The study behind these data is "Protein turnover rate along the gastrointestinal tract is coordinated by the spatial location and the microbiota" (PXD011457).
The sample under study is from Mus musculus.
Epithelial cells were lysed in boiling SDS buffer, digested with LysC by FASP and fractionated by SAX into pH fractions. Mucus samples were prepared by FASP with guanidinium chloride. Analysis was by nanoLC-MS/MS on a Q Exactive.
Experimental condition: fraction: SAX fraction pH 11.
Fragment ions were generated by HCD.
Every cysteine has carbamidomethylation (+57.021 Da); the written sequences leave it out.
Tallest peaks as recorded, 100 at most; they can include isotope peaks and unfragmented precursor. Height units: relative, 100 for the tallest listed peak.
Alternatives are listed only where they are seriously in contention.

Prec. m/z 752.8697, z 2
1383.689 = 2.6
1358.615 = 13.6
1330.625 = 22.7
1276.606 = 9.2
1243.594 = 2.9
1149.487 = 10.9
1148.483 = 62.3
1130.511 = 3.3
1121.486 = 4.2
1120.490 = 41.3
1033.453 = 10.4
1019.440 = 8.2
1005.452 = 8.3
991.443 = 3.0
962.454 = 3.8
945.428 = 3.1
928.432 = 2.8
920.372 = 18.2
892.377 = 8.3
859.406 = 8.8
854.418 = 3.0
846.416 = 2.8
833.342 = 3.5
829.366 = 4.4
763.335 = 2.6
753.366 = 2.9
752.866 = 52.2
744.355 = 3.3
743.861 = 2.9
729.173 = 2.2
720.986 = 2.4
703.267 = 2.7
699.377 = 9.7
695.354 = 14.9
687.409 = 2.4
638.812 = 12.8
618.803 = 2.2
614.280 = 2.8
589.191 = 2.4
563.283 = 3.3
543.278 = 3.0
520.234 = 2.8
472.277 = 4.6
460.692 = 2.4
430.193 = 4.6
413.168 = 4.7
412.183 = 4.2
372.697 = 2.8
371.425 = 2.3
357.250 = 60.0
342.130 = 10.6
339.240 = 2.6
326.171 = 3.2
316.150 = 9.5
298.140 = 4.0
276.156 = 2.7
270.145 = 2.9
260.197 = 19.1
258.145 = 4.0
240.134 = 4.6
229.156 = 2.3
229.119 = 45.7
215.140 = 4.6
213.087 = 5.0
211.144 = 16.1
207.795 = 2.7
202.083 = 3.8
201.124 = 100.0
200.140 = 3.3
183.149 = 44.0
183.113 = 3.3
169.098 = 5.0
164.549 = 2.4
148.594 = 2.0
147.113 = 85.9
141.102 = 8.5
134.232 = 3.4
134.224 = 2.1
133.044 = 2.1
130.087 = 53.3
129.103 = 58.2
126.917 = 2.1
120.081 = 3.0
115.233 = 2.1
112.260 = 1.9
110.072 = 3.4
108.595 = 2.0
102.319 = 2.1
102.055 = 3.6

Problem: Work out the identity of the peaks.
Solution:
* 102.06 = imm. E
* 129.10 = y(1)-H2O
* 130.09 = y(1)-NH3
* 133.04 = imm. C(cam)
* 147.11 = y(1)
* 183.15 = int PL-CO
* 201.12 = a(2)
* 202.08 = int SN
* 211.14 = int PL
* 229.12 = b(2)
* 260.20 = y(2)
* 298.14 = b(3)-H2O
* 316.15 = b(3)
* 339.24 = y(3)-H2O
* 357.25 = y(3)
* 412.18 = b(4)-H2O
* 413.17 = b(4)-NH3
* 430.19 = b(4)
* 543.28 = b(5)
* 638.81 = y(10) 2+
* 695.35 = y(11) 2+
* 699.38 = b(6)
* 743.86 = precursor-H2O 2+
* 744.36 = precursor-NH3 2+
* 752.87 = precursor 2+
* 753.37 = precursor 2+ M+1
* 859.41 = b(7)
* 945.43 = y(7)-NH3
* 962.45 = y(7)
* 991.44 = a(8)
* 1019.44 = b(8)
* 1120.49 = a(9)
* 1121.49 = a(9) M+1
* 1148.48 = b(9)
* 1149.49 = b(9) M+1
* 1276.61 = y(10)
* 1330.63 = a(11)
* 1358.62 = b(11)

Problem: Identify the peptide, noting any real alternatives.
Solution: DLSNIRCCEPLK (99%)

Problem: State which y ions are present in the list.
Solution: y1, y2, y3, y7, y10 and y11.

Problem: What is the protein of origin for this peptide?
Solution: Immunity-related GTPase family M protein 1 (Irgm1, Q60766), residues 251 to 262 (not unique: other genes encoding it, 1).

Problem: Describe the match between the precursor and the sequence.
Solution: m/z calculated: 752.8660. Resulting error: +5.0 ppm.